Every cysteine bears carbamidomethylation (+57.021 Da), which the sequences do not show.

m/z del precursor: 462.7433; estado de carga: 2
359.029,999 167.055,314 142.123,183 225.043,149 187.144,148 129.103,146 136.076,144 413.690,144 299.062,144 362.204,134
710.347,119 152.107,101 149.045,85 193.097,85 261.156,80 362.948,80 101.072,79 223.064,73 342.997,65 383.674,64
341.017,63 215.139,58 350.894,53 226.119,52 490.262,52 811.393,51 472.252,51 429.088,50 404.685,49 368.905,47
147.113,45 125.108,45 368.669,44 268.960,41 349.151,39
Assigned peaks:
a2: 187.144
y1-H2O: 129.103
imm(Y): 136.076
y3: 362.204
y6: 710.347
y2: 261.156
imm(Q): 101.072
b2: 215.139
y4: 490.262
y7: 811.393
y4-H2O: 472.252
y1: 147.113
int(GYQ): 349.151
Leading candidate: LTGYQTNK (firm)
PTMs: none | Calculated monoisotopic mass: 923.4712 Da | Error: +0.9 ppm | Cleavages seen: 6 of 7 | Protein match: Cystatin A (Stefin A) (Predicted) (Csta, A6IRD4) | Organism: Rattus norvegicus | Measured neutral mass: 923.472 Da | Residues the ladder does not order: G3-Y4

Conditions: Taxonomy: Rattus norvegicus. Sample conditions: method: nanoLC-MS/MS, data-dependent acquisition, label-free. The protease here was trypsin.